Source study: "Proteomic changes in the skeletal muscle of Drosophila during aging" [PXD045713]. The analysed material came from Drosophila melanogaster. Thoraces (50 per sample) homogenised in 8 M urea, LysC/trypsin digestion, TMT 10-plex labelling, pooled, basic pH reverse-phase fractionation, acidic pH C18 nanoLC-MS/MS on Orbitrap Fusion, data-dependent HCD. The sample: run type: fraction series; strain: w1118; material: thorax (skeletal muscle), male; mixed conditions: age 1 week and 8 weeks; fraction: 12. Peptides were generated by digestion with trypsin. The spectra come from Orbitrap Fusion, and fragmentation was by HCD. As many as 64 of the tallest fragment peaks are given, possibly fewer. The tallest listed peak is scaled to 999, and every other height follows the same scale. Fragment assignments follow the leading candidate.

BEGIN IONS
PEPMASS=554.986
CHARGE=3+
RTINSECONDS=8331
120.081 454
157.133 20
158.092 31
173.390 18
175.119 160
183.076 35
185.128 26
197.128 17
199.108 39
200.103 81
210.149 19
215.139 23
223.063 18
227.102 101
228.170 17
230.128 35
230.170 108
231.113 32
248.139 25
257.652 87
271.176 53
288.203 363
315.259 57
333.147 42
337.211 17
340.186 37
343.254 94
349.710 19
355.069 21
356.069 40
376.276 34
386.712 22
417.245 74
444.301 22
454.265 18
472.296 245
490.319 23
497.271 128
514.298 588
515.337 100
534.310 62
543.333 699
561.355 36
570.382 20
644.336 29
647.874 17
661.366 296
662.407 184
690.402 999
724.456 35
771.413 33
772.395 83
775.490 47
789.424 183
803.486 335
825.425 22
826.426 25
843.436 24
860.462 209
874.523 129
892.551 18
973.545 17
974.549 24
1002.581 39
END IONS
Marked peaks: {"690.402": "b4", "543.333": "b3", "514.298": "y4", "120.081": "imm. F", "288.203": "y2", "803.486": "b5", "661.366": "y5", "472.296": "b2", "860.462": "y7", "662.407": "a4", "789.424": "y6", "175.119": "y1", "874.523": "b6", "497.271": "y4-NH3", "230.170": "cleaved tag", "227.102": "internal PE", "515.337": "a3", "343.254": "b1", "257.652": "y4^2+", "772.395": "y6-NH3", "200.103": "internal AQ", "417.245": "y3", "315.259": "a1", "271.176": "y2-NH3", "775.490": "a5", "1002.581": "b7", "199.108": "internal PE-CO", "340.186": "internal PEL", "771.413": "y6-H2O", "158.092": "y1-NH3", "644.336": "y5-NH3", "185.128": "internal LA", "843.436": "y7-NH3", "444.301": "a2", "157.133": "internal LA-CO", "973.545": "y8"}
Potential peptides:
#1 [+229.1629]-IEAFLAQFPELR (confidence 99%)
PTMs: a TMT 6/10/11-plex tag on the N-terminus; Elemental formula: C76[13C]4H124N17[15N]O20; Theoretical neutral mass: 1661.9344 Da; Matched intensity: 89%; Backbone bonds with an ion: 11 of 11; Protein match: ATP-dependent RNA helicase (cg5800, Q9VX34); Protein positions: 475-486; Protein's organism: Drosophila melanogaster; Observed mass: 1661.936 Da